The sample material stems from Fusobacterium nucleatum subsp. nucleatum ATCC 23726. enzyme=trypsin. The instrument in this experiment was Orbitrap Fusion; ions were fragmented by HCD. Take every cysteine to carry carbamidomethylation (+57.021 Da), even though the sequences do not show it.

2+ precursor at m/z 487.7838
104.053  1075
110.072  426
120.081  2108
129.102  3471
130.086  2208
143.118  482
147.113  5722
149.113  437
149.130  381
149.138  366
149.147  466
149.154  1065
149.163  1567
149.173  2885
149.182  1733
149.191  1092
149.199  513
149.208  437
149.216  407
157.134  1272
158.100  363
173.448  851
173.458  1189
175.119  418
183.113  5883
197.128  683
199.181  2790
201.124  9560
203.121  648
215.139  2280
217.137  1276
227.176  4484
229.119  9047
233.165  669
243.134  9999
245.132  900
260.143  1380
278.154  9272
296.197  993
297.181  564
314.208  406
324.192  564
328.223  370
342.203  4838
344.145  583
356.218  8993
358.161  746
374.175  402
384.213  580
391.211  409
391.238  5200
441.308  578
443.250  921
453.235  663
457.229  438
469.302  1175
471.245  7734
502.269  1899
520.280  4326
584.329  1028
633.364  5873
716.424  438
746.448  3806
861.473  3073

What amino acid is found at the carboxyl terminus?
K (lysine).

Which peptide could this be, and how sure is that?
LDILEIMK
How sure: 0.99

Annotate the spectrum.
104.05: imm(M), 129.10: y1-H2O, 130.09: y1-NH3, 147.11: y1, 199.18: internal IL-CO, 201.12: a2, 215.14: internal LE-CO, 217.14: internal IM-CO, 227.18: internal IL, 229.12: b2, 243.13: internal LE, 245.13: internal IM, 260.14: y2-H2O, 278.15: y2, 314.21: a3, 324.19: b3-H2O, 342.20: b3, 356.22: internal ILE, 374.18: internal EIM, 391.24: y3, 469.30: internal ILEI, 471.25: internal DILE, 502.27: y4-H2O, 520.28: y4, 584.33: b5, 633.36: y5, 746.45: y6, 861.47: y7

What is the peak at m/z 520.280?
At m/z 520.280 the ion is y4, which denotes the last 4 residues (EIMK), charge 1+.

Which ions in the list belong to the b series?
b2, b3 and b5.